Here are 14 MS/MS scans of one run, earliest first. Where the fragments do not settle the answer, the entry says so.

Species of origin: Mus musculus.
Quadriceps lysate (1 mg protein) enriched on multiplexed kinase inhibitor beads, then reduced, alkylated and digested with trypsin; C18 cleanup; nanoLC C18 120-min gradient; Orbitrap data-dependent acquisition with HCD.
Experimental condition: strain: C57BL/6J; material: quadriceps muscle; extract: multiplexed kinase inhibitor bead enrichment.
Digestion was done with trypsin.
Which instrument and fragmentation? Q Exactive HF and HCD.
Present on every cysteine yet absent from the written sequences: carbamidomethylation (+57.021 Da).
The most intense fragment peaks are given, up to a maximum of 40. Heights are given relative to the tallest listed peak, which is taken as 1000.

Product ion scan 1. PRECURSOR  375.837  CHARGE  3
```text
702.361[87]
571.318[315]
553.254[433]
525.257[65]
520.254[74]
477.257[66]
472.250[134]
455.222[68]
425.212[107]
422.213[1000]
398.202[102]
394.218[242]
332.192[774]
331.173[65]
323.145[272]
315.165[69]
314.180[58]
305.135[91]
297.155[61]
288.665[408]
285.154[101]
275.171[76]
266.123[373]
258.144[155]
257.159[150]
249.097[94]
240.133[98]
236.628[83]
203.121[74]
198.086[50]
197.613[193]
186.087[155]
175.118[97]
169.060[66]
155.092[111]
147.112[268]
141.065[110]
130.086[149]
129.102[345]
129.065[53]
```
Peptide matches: unknown
Precursor neutral mass: 1124.489 Da

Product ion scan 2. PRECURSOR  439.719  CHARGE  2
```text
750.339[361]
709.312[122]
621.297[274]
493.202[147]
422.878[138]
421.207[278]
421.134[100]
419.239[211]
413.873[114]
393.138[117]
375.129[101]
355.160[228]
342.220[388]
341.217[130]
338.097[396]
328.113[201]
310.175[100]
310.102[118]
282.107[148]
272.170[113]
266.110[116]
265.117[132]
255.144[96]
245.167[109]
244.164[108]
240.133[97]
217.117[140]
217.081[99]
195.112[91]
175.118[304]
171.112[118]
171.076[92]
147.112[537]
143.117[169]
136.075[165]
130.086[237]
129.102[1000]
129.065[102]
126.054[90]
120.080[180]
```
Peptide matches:
* KESDFPR, probability 0.95
Theoretical neutral mass: 877.4294 Da
Protein match: Xin actin-binding repeat-containing protein 2 (Xirp2, Q4U4S6)
Precursor neutral mass: 877.423 Da
Order not fixed by the main ion series: S3-D4
Ions assigned: 175.118: y1, 272.170: y2, 419.239: y3, 621.297: y5, 750.339: y6, 255.144: y2-NH3, 240.133: b2-H2O, 120.080: imm. F

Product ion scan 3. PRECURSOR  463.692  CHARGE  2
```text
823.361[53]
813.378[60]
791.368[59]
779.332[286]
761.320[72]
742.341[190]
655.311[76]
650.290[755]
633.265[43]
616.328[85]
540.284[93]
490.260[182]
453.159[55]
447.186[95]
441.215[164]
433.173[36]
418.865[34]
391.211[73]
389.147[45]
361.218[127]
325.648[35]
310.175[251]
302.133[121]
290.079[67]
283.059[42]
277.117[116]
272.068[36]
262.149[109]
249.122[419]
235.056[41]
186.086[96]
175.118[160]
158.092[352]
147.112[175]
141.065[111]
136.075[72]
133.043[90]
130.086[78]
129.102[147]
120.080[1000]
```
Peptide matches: no confident match
Precursor neutral mass: 925.369 Da

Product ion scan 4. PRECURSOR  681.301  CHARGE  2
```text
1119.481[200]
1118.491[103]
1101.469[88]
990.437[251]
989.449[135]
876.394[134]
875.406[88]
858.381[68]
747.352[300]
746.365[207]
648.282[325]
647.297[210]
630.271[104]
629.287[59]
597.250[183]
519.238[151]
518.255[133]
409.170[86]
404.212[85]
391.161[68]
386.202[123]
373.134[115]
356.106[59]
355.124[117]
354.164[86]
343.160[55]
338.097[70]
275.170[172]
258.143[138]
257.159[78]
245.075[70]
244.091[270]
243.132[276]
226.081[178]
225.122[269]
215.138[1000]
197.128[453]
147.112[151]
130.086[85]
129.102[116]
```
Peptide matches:
* ELDDRDHYGNK, probability 0.50
* QDEDSYFLSEK picked at isotope +1, probability 0.15
More than one peptide fits the precursor and some of the fragments.
Precursor neutral mass: 1360.587 Da
Ions assigned (first sequence): 147.112: y1, 1119.481: y9, 243.132: b2, 629.287: b5, 1101.469: b9, 129.102: y1-H2O, 130.086: y1-NH3, 225.122: b2-H2O, 215.138: a2
Likely interfering peptide: ELENEVENEQK (2+), giving 275.170: y2, 404.212: y3, 518.255: y4, 647.297: y5, 746.365: y6, 875.406: y7, 989.449: y8, 1118.491: y9

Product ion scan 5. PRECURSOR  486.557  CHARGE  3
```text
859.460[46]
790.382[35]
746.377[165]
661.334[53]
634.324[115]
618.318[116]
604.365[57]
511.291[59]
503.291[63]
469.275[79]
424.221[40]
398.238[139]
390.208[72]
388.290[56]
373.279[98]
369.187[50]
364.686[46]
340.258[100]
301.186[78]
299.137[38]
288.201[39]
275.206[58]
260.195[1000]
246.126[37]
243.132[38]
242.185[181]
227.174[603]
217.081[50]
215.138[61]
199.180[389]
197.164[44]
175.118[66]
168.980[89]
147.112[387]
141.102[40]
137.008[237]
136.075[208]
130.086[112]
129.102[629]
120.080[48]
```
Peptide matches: unknown
Precursor neutral mass: 1456.649 Da

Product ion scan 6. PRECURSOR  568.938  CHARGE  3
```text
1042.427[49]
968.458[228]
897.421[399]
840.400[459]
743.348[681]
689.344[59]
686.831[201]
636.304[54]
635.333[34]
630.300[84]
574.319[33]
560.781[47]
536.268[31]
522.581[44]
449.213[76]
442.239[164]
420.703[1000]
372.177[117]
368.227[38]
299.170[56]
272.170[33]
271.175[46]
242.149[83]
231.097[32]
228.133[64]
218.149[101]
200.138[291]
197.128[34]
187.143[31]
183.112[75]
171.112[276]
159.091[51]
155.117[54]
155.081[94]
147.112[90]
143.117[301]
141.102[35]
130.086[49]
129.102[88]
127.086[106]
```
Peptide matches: unknown
Precursor neutral mass: 1703.792 Da

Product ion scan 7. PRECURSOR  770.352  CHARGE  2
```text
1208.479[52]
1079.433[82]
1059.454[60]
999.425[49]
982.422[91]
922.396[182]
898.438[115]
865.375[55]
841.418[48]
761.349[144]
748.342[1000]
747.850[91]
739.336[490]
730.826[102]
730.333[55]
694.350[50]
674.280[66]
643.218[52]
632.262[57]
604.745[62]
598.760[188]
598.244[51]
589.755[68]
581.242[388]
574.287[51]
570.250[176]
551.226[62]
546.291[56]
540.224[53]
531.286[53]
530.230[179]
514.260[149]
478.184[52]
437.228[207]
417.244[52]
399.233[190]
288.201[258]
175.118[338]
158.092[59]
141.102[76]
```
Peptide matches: no reliable match
Precursor neutral mass: 1538.689 Da

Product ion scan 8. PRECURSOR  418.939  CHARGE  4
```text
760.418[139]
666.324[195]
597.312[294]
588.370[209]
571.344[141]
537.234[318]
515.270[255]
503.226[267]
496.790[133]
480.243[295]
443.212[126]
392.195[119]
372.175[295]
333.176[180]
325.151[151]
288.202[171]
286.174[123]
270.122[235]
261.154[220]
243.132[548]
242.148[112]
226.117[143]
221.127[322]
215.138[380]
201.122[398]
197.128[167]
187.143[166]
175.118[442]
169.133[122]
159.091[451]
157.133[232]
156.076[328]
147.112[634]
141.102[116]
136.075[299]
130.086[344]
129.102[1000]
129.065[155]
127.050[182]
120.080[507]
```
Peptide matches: unassigned
Precursor neutral mass: 1671.727 Da

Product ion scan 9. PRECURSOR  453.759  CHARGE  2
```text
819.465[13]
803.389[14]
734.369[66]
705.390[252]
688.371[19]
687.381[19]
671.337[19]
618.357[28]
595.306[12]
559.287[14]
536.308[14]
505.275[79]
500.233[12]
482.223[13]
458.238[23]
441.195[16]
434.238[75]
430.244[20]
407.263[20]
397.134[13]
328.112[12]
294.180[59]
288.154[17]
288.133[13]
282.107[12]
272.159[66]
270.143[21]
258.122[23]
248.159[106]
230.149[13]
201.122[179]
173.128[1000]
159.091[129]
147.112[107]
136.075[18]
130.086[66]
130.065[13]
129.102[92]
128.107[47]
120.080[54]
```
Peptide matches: no confident match
Precursor neutral mass: 905.503 Da

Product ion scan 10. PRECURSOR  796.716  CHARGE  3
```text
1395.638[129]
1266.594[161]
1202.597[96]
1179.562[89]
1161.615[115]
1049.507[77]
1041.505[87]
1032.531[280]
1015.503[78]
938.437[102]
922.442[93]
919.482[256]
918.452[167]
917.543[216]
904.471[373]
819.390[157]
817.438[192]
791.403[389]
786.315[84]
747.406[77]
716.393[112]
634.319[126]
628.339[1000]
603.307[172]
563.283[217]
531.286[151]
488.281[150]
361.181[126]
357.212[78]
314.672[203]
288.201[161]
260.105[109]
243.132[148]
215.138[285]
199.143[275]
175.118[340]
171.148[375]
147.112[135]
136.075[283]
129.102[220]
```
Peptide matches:
* IEDM(+15.99)AM(+15.99)MTHLHEPAVLYNLK, probability 0.20
* IEDM(+15.99)AMM(+15.99)THLHEPAVLYNLK, probability 0.20
* IEDMAM(+15.99)M(+15.99)THLHEPAVLYNLK, probability 0.15
These differ only in where the modification sits.
Precursor neutral mass: 2387.126 Da
Ions assigned (first sequence): 147.112: y1, 917.543: y8, 243.132: b2, 129.102: y1-H2O, 357.212: y3-NH3, 215.138: a2, 136.075: imm. Y
Likely interfering peptide: VVESM(+15.99)QSTLDAEIR (2+), giving 175.118: y1, 199.143: b2, 288.201: y2, 488.281: y4, 603.307: y5, 716.393: y6, 817.438: y7, 904.471: y8, 1032.531: y9, 1179.562: y10, 1266.594: y11, 1395.638: y12

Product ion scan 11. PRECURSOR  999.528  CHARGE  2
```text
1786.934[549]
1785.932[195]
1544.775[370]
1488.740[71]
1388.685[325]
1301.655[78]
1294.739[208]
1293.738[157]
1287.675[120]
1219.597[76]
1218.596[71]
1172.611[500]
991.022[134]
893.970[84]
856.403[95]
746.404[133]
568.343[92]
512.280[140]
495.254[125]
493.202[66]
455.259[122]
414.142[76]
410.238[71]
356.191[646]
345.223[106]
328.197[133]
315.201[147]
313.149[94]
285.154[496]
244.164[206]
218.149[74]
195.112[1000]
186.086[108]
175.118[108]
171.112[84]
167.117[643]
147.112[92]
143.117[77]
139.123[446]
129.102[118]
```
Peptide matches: no peptide assigned
Precursor neutral mass: 1997.041 Da
Part of the spectrum fits: AVNAVGVSEPSEISENVVAK (2+), giving 147.112: y1, 171.112: b2, 218.149: y2, 285.154: b3, 356.191: b4, 455.259: b5, 512.280: b6, 746.404: y7, 1172.611: y11, 1301.655: y12, 1388.685: y13, 1544.775: y15

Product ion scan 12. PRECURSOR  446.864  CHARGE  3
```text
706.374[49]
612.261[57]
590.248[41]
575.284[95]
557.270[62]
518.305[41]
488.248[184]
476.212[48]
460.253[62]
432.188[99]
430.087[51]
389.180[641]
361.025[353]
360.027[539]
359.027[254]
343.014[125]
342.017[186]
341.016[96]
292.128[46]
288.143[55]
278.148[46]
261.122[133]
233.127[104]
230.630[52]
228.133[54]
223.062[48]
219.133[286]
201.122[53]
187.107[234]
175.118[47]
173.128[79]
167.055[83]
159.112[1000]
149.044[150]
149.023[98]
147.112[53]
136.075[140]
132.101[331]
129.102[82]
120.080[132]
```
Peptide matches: unknown
Precursor neutral mass: 1337.570 Da

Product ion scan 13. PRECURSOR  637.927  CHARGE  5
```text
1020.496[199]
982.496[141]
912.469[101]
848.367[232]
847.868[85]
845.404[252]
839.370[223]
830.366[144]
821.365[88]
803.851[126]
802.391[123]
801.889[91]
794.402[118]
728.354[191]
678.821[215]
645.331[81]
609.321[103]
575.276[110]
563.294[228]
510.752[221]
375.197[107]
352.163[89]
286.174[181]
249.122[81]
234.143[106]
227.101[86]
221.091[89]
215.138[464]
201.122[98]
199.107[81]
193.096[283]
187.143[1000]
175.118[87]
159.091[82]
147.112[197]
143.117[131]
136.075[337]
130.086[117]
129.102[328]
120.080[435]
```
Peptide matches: none found
Precursor neutral mass: 3184.599 Da

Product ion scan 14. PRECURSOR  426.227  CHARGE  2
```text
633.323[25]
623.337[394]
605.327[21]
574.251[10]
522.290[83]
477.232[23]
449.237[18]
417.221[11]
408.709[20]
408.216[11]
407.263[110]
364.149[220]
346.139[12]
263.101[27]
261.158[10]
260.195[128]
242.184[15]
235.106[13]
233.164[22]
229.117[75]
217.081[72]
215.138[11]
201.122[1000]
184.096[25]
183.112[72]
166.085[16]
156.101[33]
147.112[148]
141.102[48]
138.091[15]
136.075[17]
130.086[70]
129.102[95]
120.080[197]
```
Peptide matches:
* DLTDFLK, probability 0.90
Theoretical neutral mass: 850.4436 Da
Protein match: Collagen alpha-3(VI) chain (Col6a3, E9PWQ3)
Precursor neutral mass: 850.439 Da
Order not fixed by the main ion series: D1-L2
Ions assigned: 147.112: y1, 260.195: y2, 407.263: y3, 522.290: y4, 623.337: y5, 229.117: b2, 129.102: y1-H2O, 130.086: y1-NH3, 242.184: y2-H2O, 605.327: y5-H2O, 574.251: b5-H2O, 201.122: a2, 417.221: precursor-H2O++, 215.138: internal-LT, 217.081: internal-TD, 233.164: internal-FL-CO, 235.106: internal-DF-CO, 261.158: internal-FL, 263.101: internal-DF, 346.139: internal-TDF-H2O, 364.149: internal-TDF, 477.232: internal-LTDF, 120.080: imm. F